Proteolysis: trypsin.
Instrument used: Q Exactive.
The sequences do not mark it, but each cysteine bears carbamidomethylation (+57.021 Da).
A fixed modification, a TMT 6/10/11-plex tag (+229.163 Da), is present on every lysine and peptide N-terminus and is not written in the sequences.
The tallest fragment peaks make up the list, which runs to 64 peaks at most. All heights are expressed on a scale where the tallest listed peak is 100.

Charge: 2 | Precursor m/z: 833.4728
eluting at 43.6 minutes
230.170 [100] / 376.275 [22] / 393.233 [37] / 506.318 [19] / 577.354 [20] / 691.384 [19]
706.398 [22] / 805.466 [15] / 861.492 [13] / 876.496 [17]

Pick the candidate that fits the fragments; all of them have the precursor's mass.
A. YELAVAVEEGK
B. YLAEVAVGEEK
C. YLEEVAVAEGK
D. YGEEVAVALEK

(B)
Match counts for b and y ions: 7 for A, 9 for B, 3 for C and 2 for D.

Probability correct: 0.99
Fragment ions: 230.170: intact tag; 376.275: y1; 393.233: b1; 506.318: b2; 577.354: b3; 691.384: y4; 706.398: b4; 805.466: b5; 861.492: y6; 876.496: b6